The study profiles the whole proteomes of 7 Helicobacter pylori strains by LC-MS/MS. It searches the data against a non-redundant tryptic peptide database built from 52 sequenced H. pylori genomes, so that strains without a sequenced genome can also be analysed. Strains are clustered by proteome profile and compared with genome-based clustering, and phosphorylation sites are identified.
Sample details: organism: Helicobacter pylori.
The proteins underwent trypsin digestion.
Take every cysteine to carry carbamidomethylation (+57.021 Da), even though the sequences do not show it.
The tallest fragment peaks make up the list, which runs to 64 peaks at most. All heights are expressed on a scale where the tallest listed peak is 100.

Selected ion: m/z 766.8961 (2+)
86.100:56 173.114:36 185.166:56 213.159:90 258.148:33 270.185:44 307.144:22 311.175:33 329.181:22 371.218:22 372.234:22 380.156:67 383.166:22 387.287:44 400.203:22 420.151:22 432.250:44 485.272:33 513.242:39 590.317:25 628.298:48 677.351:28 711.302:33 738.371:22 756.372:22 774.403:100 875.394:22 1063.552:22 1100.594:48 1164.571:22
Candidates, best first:
1. IVGVTAAM(+15.99)PSGTGLDK, 90%
Modifications: oxidation on M8
Chemical formula: C65H113N17O23S
Calculated monoisotopic mass: 1531.7916 Da
Error: -9.1 ppm
Share of listed intensity explained: 44%
Protein: 1-deoxy-D-xylulose-5-phosphate synthase (dxs, O25121)
Residues: 329-344
Precursor neutral mass: 1531.778 Da
Residues whose order the peaks leave open: I1-V2, T5-M8, G11-T12, G13-K16
Peak annotations: 86.100 -> L/I immonium; 185.166 -> a2; 213.159 -> b2; 258.148 -> int(GVT); 270.185 -> b3; 432.250 -> y4; 590.317 -> y6; 677.351 -> y7; 774.403 -> y8; 1164.571 -> y12